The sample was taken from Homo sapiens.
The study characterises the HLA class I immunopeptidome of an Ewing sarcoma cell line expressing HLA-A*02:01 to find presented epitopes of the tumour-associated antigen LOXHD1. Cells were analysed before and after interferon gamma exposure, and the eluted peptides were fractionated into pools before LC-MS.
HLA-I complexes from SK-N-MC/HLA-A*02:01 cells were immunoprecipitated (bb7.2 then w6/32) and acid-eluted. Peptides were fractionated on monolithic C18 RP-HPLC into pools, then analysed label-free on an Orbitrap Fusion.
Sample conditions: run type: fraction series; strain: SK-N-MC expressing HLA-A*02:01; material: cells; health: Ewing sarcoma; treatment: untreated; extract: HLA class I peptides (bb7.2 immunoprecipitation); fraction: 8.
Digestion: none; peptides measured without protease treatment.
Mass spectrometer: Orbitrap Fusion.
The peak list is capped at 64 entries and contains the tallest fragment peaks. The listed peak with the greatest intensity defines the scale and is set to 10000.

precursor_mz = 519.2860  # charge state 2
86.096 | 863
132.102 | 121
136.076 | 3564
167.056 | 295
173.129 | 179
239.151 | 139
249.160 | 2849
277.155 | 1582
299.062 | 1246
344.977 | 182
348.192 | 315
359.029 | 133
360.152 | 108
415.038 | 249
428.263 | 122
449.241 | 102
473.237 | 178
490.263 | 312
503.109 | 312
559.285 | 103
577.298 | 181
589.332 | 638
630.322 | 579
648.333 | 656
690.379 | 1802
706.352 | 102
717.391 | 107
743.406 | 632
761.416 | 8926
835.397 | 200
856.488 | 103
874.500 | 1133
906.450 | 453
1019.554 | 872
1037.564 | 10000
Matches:
- YLATVRSDL	99%
Mods: none
Explained intensity: 85%
Cleavages seen: 6 of 8
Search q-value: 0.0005
Measured neutral mass: 1036.557 Da
Order not fixed by the main ion series: R6-D8
Assigned peaks: 1037.56 [precursor], 761.42 [y7], 136.08 [imm Y], 249.16 [a2], 690.38 [y6], 277.16 [b2], 874.50 [y8], 86.10 [imm L/I], 589.33 [y5], 743.41 [y7-H2O], 348.19 [b3], 490.26 [y4], 473.24 [y4-NH3], 428.26 [ATVR internal], 132.10 [y1], 856.49 [y8-H2O], 449.24 [b4]